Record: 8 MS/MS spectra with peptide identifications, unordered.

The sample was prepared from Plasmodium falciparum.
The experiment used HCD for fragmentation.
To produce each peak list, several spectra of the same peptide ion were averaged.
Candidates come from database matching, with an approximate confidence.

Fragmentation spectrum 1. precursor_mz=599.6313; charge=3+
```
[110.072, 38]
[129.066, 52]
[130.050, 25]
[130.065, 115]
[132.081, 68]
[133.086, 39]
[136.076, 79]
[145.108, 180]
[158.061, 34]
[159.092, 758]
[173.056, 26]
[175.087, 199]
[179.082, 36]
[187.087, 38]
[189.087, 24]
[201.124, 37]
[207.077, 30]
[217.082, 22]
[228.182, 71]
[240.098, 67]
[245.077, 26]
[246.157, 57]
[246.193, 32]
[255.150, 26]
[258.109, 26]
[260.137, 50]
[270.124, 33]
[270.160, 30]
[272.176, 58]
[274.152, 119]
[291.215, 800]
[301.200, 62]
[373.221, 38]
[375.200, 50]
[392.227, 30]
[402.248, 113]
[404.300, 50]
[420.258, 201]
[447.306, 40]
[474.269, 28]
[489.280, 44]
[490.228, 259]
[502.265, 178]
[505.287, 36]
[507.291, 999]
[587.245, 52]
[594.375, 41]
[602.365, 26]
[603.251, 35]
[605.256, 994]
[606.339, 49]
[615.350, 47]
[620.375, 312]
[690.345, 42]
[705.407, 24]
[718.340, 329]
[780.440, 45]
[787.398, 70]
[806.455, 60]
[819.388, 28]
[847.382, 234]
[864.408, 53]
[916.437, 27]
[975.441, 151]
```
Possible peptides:
1. (itraq4)-ETDDLEQW(ox)ISEK(itraq4) (0.99)
Monoisotopic mass: 1795.8720 Da
Order not fixed by the main ion series: none
Fragment annotation:
```
[110.072, 38] <none>
[129.066, 52] <none>
[130.050, 25] <none>
[130.065, 115] <none>
[132.081, 68] <none>
[133.086, 39] <none>
[136.076, 79] <none>
[145.108, 180] <intact tag>
[158.061, 34] <none>
[159.092, 758] <imm. W>
[173.056, 26] <none>
[175.087, 199] <none>
[179.082, 36] <none>
[187.087, 38] <none>
[189.087, 24] <internal-TD-CO>
[201.124, 37] <internal-IS>
[207.077, 30] <none>
[217.082, 22] <internal-TD>
[228.182, 71] <none>
[240.098, 67] <internal-EQ-H2O>
[245.077, 26] <none>
[246.157, 57] <a1>
[246.193, 32] <none>
[255.150, 26] <none>
[258.109, 26] <internal-EQ>
[260.137, 50] <none>
[270.124, 33] <none>
[270.160, 30] <none>
[272.176, 58] <none>
[274.152, 119] <b1>
[291.215, 800] <y1>
[301.200, 62] <none>
[373.221, 38] <none>
[375.200, 50] <b2>
[392.227, 30] <none>
[402.248, 113] <y2-H2O>
[404.300, 50] <none>
[420.258, 201] <y2>
[447.306, 40] <none>
[474.269, 28] <none>
[489.280, 44] <y3-H2O>
[490.228, 259] <b3>
[502.265, 178] <none>
[505.287, 36] <none>
[507.291, 999] <y3>
[587.245, 52] <b4-H2O>
[594.375, 41] <none>
[602.365, 26] <y4-H2O>
[603.251, 35] <none>
[605.256, 994] <b4>
[606.339, 49] <none>
[615.350, 47] <none>
[620.375, 312] <y4>
[690.345, 42] <a5>
[705.407, 24] <none>
[718.340, 329] <b5>
[780.440, 45] <none>
[787.398, 70] <none>
[806.455, 60] <none>
[819.388, 28] <a6>
[847.382, 234] <b6>
[864.408, 53] <none>
[916.437, 27] <none>
[975.441, 151] <b7>
```

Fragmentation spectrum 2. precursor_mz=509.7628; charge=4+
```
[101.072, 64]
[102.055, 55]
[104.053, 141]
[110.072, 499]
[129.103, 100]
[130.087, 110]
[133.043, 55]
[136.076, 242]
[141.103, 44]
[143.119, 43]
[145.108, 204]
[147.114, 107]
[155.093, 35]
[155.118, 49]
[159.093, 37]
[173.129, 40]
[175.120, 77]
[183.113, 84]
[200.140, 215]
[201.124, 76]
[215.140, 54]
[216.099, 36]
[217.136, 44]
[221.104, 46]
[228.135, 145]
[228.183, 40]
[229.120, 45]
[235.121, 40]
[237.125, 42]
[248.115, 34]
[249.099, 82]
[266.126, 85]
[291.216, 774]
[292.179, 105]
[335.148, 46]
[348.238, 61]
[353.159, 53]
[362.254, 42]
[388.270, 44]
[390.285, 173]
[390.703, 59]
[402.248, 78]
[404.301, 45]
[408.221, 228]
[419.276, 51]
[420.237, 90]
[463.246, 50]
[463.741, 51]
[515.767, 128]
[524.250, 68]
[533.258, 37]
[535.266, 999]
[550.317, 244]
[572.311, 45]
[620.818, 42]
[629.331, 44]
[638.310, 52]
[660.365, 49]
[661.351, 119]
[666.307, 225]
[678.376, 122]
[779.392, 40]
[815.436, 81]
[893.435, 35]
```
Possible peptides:
1. (itraq4)-FQDMLNISQHQC(cam)VK(itraq4) (0.99)
Monoisotopic mass: 2035.0223 Da
Source protein: Merozoite surface protein 1 (MSP1, Q8I0U8)
Order not fixed by the main ion series: S8-Q9
Fragment annotation:
```
[101.072, 64] <imm. Q>
[102.055, 55] <none>
[104.053, 141] <imm. M>
[110.072, 499] <imm. H>
[129.103, 100] <none>
[130.087, 110] <none>
[133.043, 55] <imm. C(cam)>
[136.076, 242] <none>
[141.103, 44] <none>
[143.119, 43] <none>
[145.108, 204] <intact tag>
[147.114, 107] <none>
[155.093, 35] <none>
[155.118, 49] <none>
[159.093, 37] <none>
[173.129, 40] <internal-IS-CO>
[175.120, 77] <none>
[183.113, 84] <internal-IS-H2O>
[200.140, 215] <internal-LN-CO>
[201.124, 76] <internal-IS>
[215.140, 54] <none>
[216.099, 36] <internal-SQ>
[217.136, 44] <none>
[221.104, 46] <none>
[228.135, 145] <internal-LN>
[228.183, 40] <none>
[229.120, 45] <none>
[235.121, 40] <none>
[237.125, 42] <none>
[248.115, 34] <none>
[249.099, 82] <none>
[266.126, 85] <internal-QH>
[291.216, 774] <y1>
[292.179, 105] <b1>
[335.148, 46] <internal-SQH-H2O>
[348.238, 61] <none>
[353.159, 53] <internal-SQH>
[362.254, 42] <none>
[388.270, 44] <none>
[390.285, 173] <y2>
[390.703, 59] <none>
[402.248, 78] <none>
[404.301, 45] <none>
[408.221, 228] <y5 2+>
[419.276, 51] <none>
[420.237, 90] <b2>
[463.246, 50] <none>
[463.741, 51] <y6-NH3 2+>
[515.767, 128] <y7 2+>
[524.250, 68] <none>
[533.258, 37] <none>
[535.266, 999] <b3>
[550.317, 244] <y3>
[572.311, 45] <y8 2+>
[620.818, 42] <y9-NH3 2+>
[629.331, 44] <y9 2+>
[638.310, 52] <a4>
[660.365, 49] <y4-H2O>
[661.351, 119] <y4-NH3>
[666.307, 225] <b4>
[678.376, 122] <y4>
[779.392, 40] <b5>
[815.436, 81] <y5>
[893.435, 35] <b6>
```

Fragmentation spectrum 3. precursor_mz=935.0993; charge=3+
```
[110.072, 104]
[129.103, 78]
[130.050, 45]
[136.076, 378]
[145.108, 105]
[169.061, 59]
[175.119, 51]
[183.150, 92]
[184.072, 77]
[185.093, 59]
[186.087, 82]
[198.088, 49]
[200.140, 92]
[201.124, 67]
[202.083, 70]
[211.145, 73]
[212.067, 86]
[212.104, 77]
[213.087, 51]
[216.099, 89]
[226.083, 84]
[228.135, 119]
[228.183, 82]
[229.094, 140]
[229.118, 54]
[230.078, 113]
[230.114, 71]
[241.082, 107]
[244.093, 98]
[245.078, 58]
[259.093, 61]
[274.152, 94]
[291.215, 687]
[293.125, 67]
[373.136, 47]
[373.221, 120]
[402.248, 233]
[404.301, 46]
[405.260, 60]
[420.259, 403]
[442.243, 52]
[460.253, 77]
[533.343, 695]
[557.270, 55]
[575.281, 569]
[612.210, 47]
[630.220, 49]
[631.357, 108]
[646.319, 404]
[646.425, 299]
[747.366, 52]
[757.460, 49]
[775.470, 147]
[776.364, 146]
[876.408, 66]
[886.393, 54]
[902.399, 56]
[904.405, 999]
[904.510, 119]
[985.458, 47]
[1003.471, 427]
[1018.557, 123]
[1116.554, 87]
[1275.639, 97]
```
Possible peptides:
1. (itraq4)-EVSDAEEVLGQEGS(ph)MNEEILEK(itraq4) (0.99)
Monoisotopic mass: 2802.2762 Da
Order not fixed by the main ion series: G10-M15
Fragment annotation:
```
[110.072, 104] <none>
[129.103, 78] <none>
[130.050, 45] <none>
[136.076, 378] <none>
[145.108, 105] <intact tag>
[169.061, 59] <none>
[175.119, 51] <none>
[183.150, 92] <none>
[184.072, 77] <none>
[185.093, 59] <none>
[186.087, 82] <internal-GQ>
[198.088, 49] <none>
[200.140, 92] <none>
[201.124, 67] <internal-EV-CO>
[202.083, 70] <none>
[211.145, 73] <none>
[212.067, 86] <none>
[212.104, 77] <none>
[213.087, 51] <none>
[216.099, 89] <internal-NE-CO>
[226.083, 84] <internal-NE-H2O>
[228.135, 119] <none>
[228.183, 82] <none>
[229.094, 140] <none>
[229.118, 54] <internal-EV>
[230.078, 113] <none>
[230.114, 71] <none>
[241.082, 107] <internal-EE-H2O>
[244.093, 98] <internal-NE>
[245.078, 58] <none>
[259.093, 61] <internal-EE>
[274.152, 94] <b1>
[291.215, 687] <y1>
[293.125, 67] <none>
[373.136, 47] <internal-NEE>
[373.221, 120] <b2>
[402.248, 233] <y2-H2O>
[404.301, 46] <none>
[405.260, 60] <none>
[420.259, 403] <y2>
[442.243, 52] <b3-H2O>
[460.253, 77] <b3>
[533.343, 695] <y3>
[557.270, 55] <b4-H2O>
[575.281, 569] <b4>
[612.210, 47] <none>
[630.220, 49] <none>
[631.357, 108] <none>
[646.319, 404] <b5>
[646.425, 299] <y4>
[747.366, 52] <none>
[757.460, 49] <y5-H2O>
[775.470, 147] <y5>
[776.364, 146] <none>
[876.408, 66] <a7>
[886.393, 54] <b7-H2O>
[902.399, 56] <none>
[904.405, 999] <b7>
[904.510, 119] <y6>
[985.458, 47] <b8-H2O>
[1003.471, 427] <b8>
[1018.557, 123] <y7>
[1116.554, 87] <b9>
[1275.639, 97] <y10-H3PO4>
```

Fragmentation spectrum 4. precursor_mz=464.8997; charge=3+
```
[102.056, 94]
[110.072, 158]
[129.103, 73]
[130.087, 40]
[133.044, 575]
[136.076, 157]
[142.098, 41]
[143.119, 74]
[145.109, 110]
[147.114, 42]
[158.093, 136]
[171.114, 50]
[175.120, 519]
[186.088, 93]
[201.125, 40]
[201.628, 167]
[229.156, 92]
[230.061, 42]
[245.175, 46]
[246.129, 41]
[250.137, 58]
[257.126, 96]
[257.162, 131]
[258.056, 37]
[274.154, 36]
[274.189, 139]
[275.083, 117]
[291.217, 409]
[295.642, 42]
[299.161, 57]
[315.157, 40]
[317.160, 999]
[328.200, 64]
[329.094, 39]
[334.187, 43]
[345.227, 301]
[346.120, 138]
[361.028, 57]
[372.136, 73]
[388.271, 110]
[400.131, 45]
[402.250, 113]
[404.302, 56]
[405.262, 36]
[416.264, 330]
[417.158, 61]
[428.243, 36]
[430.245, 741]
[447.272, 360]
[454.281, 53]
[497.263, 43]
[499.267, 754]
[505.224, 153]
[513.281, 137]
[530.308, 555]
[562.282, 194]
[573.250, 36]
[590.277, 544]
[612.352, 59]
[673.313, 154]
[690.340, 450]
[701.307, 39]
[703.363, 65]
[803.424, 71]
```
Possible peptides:
1. (itraq4)-GDIC(cam)IC(cam)NAAVR (0.99)
Monoisotopic mass: 1391.6771 Da
Source protein: Purine nucleoside phosphorylase (PNP, Q8I3X4)
Order not fixed by the main ion series: G1-D2
Fragment annotation:
```
[102.056, 94] <none>
[110.072, 158] <none>
[129.103, 73] <none>
[130.087, 40] <none>
[133.044, 575] <imm. C(cam)>
[136.076, 157] <none>
[142.098, 41] <none>
[143.119, 74] <internal-AV-CO>
[145.109, 110] <intact tag>
[147.114, 42] <none>
[158.093, 136] <y1-NH3>
[171.114, 50] <internal-AV>
[175.120, 519] <y1>
[186.088, 93] <internal-NA>
[201.125, 40] <none>
[201.628, 167] <none>
[229.156, 92] <none>
[230.061, 42] <none>
[245.175, 46] <none>
[246.129, 41] <none>
[250.137, 58] <none>
[257.126, 96] <internal-NAA>
[257.162, 131] <y2-NH3>
[258.056, 37] <none>
[274.154, 36] <none>
[274.189, 139] <y2>
[275.083, 117] <internal-C(cam)N>
[291.217, 409] <none>
[295.642, 42] <none>
[299.161, 57] <none>
[315.157, 40] <none>
[317.160, 999] <b2>
[328.200, 64] <y3-NH3>
[329.094, 39] <none>
[334.187, 43] <none>
[345.227, 301] <y3>
[346.120, 138] <internal-C(cam)NA>
[361.028, 57] <none>
[372.136, 73] <none>
[388.271, 110] <none>
[400.131, 45] <none>
[402.250, 113] <a3>
[404.302, 56] <none>
[405.262, 36] <none>
[416.264, 330] <y4>
[417.158, 61] <internal-C(cam)NAA>
[428.243, 36] <none>
[430.245, 741] <b3>
[447.272, 360] <none>
[454.281, 53] <none>
[497.263, 43] <none>
[499.267, 754] <none>
[505.224, 153] <none>
[513.281, 137] <y5-NH3>
[530.308, 555] <y5>
[562.282, 194] <a4>
[573.250, 36] <none>
[590.277, 544] <b4>
[612.352, 59] <none>
[673.313, 154] <y6-NH3>
[690.340, 450] <y6>
[701.307, 39] <none>
[703.363, 65] <b5>
[803.424, 71] <y7>
```

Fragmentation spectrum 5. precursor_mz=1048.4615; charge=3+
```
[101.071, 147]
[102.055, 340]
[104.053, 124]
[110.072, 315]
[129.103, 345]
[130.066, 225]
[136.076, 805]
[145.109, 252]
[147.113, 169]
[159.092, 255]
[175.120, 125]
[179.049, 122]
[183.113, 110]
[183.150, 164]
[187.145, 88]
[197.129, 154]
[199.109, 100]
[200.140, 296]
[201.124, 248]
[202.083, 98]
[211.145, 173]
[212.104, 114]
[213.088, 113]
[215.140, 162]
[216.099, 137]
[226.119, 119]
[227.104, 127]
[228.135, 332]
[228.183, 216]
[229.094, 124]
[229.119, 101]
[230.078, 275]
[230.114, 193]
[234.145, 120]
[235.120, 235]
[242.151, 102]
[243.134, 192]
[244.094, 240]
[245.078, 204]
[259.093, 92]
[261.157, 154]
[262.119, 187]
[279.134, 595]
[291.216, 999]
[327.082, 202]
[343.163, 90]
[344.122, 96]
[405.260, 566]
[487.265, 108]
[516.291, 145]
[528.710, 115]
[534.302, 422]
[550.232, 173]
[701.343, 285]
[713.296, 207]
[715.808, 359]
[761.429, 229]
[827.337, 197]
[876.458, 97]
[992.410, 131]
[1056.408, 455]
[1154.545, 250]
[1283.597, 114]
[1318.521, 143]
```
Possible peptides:
1. (itraq4)-EM(ox)EYNNDFNLMDALEDYDNIENK(itraq4) (0.99)
Monoisotopic mass: 3142.3627 Da
Order not fixed by the main ion series: E1-E3, N6-D7, F8-L14, D16-Y17, N19-I20
Fragment annotation:
```
[101.071, 147] <none>
[102.055, 340] <imm. E>
[104.053, 124] <imm. M>
[110.072, 315] <none>
[129.103, 345] <none>
[130.066, 225] <none>
[136.076, 805] <imm. Y>
[145.109, 252] <intact tag>
[147.113, 169] <none>
[159.092, 255] <none>
[175.120, 125] <none>
[179.049, 122] <none>
[183.113, 110] <none>
[183.150, 164] <none>
[187.145, 88] <none>
[197.129, 154] <none>
[199.109, 100] <none>
[200.140, 296] <none>
[201.124, 248] <none>
[202.083, 98] <none>
[211.145, 173] <none>
[212.104, 114] <none>
[213.088, 113] <none>
[215.140, 162] <none>
[216.099, 137] <none>
[226.119, 119] <none>
[227.104, 127] <none>
[228.135, 332] <none>
[228.183, 216] <none>
[229.094, 124] <none>
[229.119, 101] <none>
[230.078, 275] <none>
[230.114, 193] <none>
[234.145, 120] <none>
[235.120, 235] <none>
[242.151, 102] <none>
[243.134, 192] <none>
[244.094, 240] <none>
[245.078, 204] <none>
[259.093, 92] <none>
[261.157, 154] <none>
[262.119, 187] <none>
[279.134, 595] <none>
[291.216, 999] <y1>
[327.082, 202] <none>
[343.163, 90] <internal-DNI>
[344.122, 96] <internal-NND>
[405.260, 566] <y2>
[487.265, 108] <none>
[516.291, 145] <y3-H2O>
[528.710, 115] <none>
[534.302, 422] <y3>
[550.232, 173] <b3>
[701.343, 285] <none>
[713.296, 207] <b4>
[715.808, 359] <none>
[761.429, 229] <y5>
[827.337, 197] <b5>
[876.458, 97] <y6>
[992.410, 131] <b7-CH4SO>
[1056.408, 455] <b7>
[1154.545, 250] <y8>
[1283.597, 114] <y9>
[1318.521, 143] <none>
```

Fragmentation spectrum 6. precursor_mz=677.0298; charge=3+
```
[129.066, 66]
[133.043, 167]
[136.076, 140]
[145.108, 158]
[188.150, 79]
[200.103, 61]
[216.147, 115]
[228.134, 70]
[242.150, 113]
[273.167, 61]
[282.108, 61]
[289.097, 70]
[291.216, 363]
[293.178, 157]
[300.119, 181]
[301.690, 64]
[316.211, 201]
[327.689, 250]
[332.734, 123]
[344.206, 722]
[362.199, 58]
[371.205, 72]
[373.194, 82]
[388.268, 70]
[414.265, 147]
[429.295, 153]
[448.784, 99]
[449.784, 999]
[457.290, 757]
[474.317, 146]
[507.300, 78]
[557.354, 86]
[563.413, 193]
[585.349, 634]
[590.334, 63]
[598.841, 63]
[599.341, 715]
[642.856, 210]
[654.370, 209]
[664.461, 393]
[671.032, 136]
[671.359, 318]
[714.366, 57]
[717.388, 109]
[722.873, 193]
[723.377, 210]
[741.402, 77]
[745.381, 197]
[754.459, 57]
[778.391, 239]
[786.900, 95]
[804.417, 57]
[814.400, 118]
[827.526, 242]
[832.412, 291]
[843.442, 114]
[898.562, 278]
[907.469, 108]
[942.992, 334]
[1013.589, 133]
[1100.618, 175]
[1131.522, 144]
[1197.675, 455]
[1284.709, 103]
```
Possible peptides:
1. (itraq4)-AGALQC(cam)SPSDAYTK(itraq4)K(itraq4) (0.99)
Monoisotopic mass: 2028.0675 Da
Order not fixed by the main ion series: none
Fragment annotation:
```
[129.066, 66] <internal-GA>
[133.043, 167] <imm. C(cam)>
[136.076, 140] <imm. Y>
[145.108, 158] <intact tag>
[188.150, 79] <a1>
[200.103, 61] <none>
[216.147, 115] <b1>
[228.134, 70] <none>
[242.150, 113] <internal-LQ>
[273.167, 61] <b2>
[282.108, 61] <internal-PSD-H2O>
[289.097, 70] <internal-QC(cam)>
[291.216, 363] <y1>
[293.178, 157] <none>
[300.119, 181] <internal-PSD>
[301.690, 64] <none>
[316.211, 201] <a3>
[327.689, 250] <none>
[332.734, 123] <y3 2+>
[344.206, 722] <b3>
[362.199, 58] <none>
[371.205, 72] <none>
[373.194, 82] <none>
[388.268, 70] <none>
[414.265, 147] <y4 2+>
[429.295, 153] <a4>
[448.784, 99] <none>
[449.784, 999] <y5 2+>
[457.290, 757] <b4>
[474.317, 146] <none>
[507.300, 78] <y6 2+>
[557.354, 86] <a5>
[563.413, 193] <y2>
[585.349, 634] <b5>
[590.334, 63] <y8-H2O 2+>
[598.841, 63] <none>
[599.341, 715] <y8 2+>
[642.856, 210] <y9 2+>
[654.370, 209] <none>
[664.461, 393] <y3>
[671.032, 136] <prec-H2O 3+>
[671.359, 318] <prec-NH3 3+>
[714.366, 57] <none>
[717.388, 109] <a6>
[722.873, 193] <y10 2+>
[723.377, 210] <y10 2+ isotope>
[741.402, 77] <none>
[745.381, 197] <b6>
[754.459, 57] <none>
[778.391, 239] <y11-NH3 2+>
[786.900, 95] <y11 2+>
[804.417, 57] <a7>
[814.400, 118] <b7-H2O>
[827.526, 242] <y4>
[832.412, 291] <b7>
[843.442, 114] <y12 2+>
[898.562, 278] <y5>
[907.469, 108] <y14 2+>
[942.992, 334] <none>
[1013.589, 133] <y6>
[1100.618, 175] <y7>
[1131.522, 144] <b10>
[1197.675, 455] <y8>
[1284.709, 103] <y9>
```

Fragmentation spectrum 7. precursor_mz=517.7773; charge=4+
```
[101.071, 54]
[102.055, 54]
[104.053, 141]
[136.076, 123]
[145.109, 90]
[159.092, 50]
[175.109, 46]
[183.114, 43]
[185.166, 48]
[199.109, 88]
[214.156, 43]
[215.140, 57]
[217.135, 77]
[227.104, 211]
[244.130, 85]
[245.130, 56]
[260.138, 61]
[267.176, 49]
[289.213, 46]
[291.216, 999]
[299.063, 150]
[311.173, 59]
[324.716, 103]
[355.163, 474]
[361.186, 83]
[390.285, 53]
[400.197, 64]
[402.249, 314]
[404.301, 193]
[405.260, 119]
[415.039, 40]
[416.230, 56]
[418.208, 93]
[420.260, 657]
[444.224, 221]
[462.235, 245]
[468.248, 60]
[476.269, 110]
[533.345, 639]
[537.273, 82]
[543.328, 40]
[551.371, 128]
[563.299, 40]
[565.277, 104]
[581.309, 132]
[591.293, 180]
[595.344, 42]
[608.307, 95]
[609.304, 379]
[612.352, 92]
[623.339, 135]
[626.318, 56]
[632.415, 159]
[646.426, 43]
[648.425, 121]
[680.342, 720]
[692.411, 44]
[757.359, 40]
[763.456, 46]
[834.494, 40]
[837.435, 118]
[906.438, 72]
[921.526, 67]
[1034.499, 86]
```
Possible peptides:
1. (itraq4)-DTTFAPEQISAMVLEK(itraq4) (0.99)
Monoisotopic mass: 2067.0802 Da
Order not fixed by the main ion series: P6-E7
Fragment annotation:
```
[101.071, 54] <imm. Q>
[102.055, 54] <imm. E>
[104.053, 141] <imm. M>
[136.076, 123] <none>
[145.109, 90] <intact tag>
[159.092, 50] <none>
[175.109, 46] <none>
[183.114, 43] <none>
[185.166, 48] <none>
[199.109, 88] <internal-PE-CO>
[214.156, 43] <none>
[215.140, 57] <none>
[217.135, 77] <none>
[227.104, 211] <internal-PE>
[244.130, 85] <none>
[245.130, 56] <none>
[260.138, 61] <b1>
[267.176, 49] <y3 2+>
[289.213, 46] <none>
[291.216, 999] <y1>
[299.063, 150] <none>
[311.173, 59] <none>
[324.716, 103] <none>
[355.163, 474] <internal-PEQ>
[361.186, 83] <b2>
[390.285, 53] <none>
[400.197, 64] <none>
[402.249, 314] <y2-H2O>
[404.301, 193] <none>
[405.260, 119] <none>
[415.039, 40] <none>
[416.230, 56] <none>
[418.208, 93] <none>
[420.260, 657] <y2>
[444.224, 221] <b3-H2O>
[462.235, 245] <b3>
[468.248, 60] <internal-PEQI>
[476.269, 110] <none>
[533.345, 639] <y3>
[537.273, 82] <none>
[543.328, 40] <none>
[551.371, 128] <none>
[563.299, 40] <none>
[565.277, 104] <none>
[581.309, 132] <a4>
[591.293, 180] <b4-H2O>
[595.344, 42] <none>
[608.307, 95] <none>
[609.304, 379] <b4>
[612.352, 92] <none>
[623.339, 135] <none>
[626.318, 56] <internal-PEQISA>
[632.415, 159] <y4>
[646.426, 43] <none>
[648.425, 121] <none>
[680.342, 720] <b5>
[692.411, 44] <none>
[757.359, 40] <none>
[763.456, 46] <y5>
[834.494, 40] <y6>
[837.435, 118] <none>
[906.438, 72] <b7>
[921.526, 67] <y7>
[1034.499, 86] <b8>
```

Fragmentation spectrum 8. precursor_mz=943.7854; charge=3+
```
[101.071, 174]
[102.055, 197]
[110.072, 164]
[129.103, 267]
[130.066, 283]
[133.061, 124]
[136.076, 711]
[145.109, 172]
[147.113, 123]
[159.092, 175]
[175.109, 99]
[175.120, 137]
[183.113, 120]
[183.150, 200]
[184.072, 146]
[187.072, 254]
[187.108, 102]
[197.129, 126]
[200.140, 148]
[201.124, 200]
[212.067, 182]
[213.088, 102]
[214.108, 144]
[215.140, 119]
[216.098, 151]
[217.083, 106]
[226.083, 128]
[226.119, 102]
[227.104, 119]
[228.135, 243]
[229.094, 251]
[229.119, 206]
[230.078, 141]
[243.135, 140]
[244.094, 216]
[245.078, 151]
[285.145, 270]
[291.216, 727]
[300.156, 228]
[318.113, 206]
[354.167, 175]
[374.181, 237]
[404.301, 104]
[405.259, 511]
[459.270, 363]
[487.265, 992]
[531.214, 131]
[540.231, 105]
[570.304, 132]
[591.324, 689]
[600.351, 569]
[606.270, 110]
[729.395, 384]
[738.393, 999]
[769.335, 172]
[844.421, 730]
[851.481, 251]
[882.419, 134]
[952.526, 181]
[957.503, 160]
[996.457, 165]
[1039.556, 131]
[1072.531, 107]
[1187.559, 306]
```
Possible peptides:
1. (itraq4)-DNLIEDIDDFNNNNSTIFGENK(itraq4) (0.99)
Monoisotopic mass: 2828.3344 Da
Order not fixed by the main ion series: D1-N2, F10-N14, G19-E20
Fragment annotation:
```
[101.071, 174] <none>
[102.055, 197] <imm. E>
[110.072, 164] <none>
[129.103, 267] <none>
[130.066, 283] <none>
[133.061, 124] <none>
[136.076, 711] <none>
[145.109, 172] <intact tag>
[147.113, 123] <none>
[159.092, 175] <none>
[175.109, 99] <none>
[175.120, 137] <none>
[183.113, 120] <none>
[183.150, 200] <none>
[184.072, 146] <none>
[187.072, 254] <internal-GE>
[187.108, 102] <none>
[197.129, 126] <internal-TI-H2O>
[200.140, 148] <internal-NL-CO>
[201.124, 200] <internal-DI-CO>
[212.067, 182] <none>
[213.088, 102] <none>
[214.108, 144] <none>
[215.140, 119] <internal-TI>
[216.098, 151] <internal-EN-CO>
[217.083, 106] <internal-ED-CO>
[226.083, 128] <internal-EN-H2O>
[226.119, 102] <none>
[227.104, 119] <none>
[228.135, 243] <internal-NL>
[229.094, 251] <internal-NN>
[229.119, 206] <internal-DI>
[230.078, 141] <none>
[243.135, 140] <internal-IE>
[244.094, 216] <internal-EN>
[245.078, 151] <internal-ED>
[285.145, 270] <none>
[291.216, 727] <y1>
[300.156, 228] <none>
[318.113, 206] <none>
[354.167, 175] <none>
[374.181, 237] <b2>
[404.301, 104] <none>
[405.259, 511] <y2>
[459.270, 363] <a3>
[487.265, 992] <b3>
[531.214, 131] <none>
[540.231, 105] <none>
[570.304, 132] <none>
[591.324, 689] <y4>
[600.351, 569] <b4>
[606.270, 110] <none>
[729.395, 384] <b5>
[738.393, 999] <y5>
[769.335, 172] <none>
[844.421, 730] <b6>
[851.481, 251] <y6>
[882.419, 134] <none>
[952.526, 181] <y7>
[957.503, 160] <b7>
[996.457, 165] <none>
[1039.556, 131] <y8>
[1072.531, 107] <b8>
[1187.559, 306] <b9>
```